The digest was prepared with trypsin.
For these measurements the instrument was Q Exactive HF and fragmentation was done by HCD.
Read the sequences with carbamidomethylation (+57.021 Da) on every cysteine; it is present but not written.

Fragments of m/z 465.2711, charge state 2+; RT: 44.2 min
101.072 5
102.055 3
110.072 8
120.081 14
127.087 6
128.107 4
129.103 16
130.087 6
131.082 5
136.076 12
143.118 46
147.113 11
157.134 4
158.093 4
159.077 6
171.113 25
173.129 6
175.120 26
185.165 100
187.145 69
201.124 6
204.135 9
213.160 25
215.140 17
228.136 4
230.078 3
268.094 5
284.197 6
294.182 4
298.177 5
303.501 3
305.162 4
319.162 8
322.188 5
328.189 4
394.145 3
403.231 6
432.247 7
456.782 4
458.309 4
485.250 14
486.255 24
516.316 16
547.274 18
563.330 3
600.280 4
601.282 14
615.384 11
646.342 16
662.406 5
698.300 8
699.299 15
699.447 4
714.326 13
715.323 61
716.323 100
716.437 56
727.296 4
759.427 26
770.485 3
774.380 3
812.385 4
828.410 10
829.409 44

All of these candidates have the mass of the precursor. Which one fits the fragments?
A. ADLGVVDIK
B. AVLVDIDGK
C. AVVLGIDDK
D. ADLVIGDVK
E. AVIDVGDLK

Choice B (AVLVDIDGK).

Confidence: very strong
Peak labels:
- y(1), 147.11
- y(2), 204.14
- y(3), 319.16
- y(4), 432.25
- y(5), 547.27
- y(6), 646.34
- y(7), 759.43
- b(2), 171.11
- b(3), 284.20
- y(1)-H2O, 129.10
- y(1)-NH3, 130.09
- a(2), 143.12